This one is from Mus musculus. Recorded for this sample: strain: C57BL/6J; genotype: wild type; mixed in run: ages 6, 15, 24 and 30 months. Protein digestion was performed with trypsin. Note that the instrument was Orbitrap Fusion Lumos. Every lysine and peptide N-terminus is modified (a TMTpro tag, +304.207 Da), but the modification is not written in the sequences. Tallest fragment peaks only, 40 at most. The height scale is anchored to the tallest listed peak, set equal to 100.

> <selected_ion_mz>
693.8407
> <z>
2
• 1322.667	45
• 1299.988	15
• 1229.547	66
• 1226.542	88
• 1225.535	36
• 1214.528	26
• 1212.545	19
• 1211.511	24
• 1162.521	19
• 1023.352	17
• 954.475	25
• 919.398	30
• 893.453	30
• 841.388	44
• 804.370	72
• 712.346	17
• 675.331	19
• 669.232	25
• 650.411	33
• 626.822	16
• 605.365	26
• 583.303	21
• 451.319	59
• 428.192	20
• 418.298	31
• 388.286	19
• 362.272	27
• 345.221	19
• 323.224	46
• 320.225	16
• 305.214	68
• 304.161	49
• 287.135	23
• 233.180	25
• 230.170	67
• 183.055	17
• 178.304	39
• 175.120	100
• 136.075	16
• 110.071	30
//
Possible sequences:
1) YDEELEER | 99%
Modifications: only the fixed ones; Theoretical neutral mass: 1385.6635 Da; Error: +2.4 ppm; Intensity explained: 35%; Backbone bonds with an ion: 7 of 7; Source protein: Transgelin (Tagln, P37804); Organism: Mus musculus; Measured neutral mass: 1385.667 Da; Residues the ladder does not order: none
Ion assignments: 175.120 y1; 304.161 y2; 675.331 y5; 804.370 y6; 919.398 y7; 583.303 b2; 712.346 b3; 841.388 b4; 954.475 b5; 287.135 y2-17; 136.075 Imm-Y; 305.214 whole tag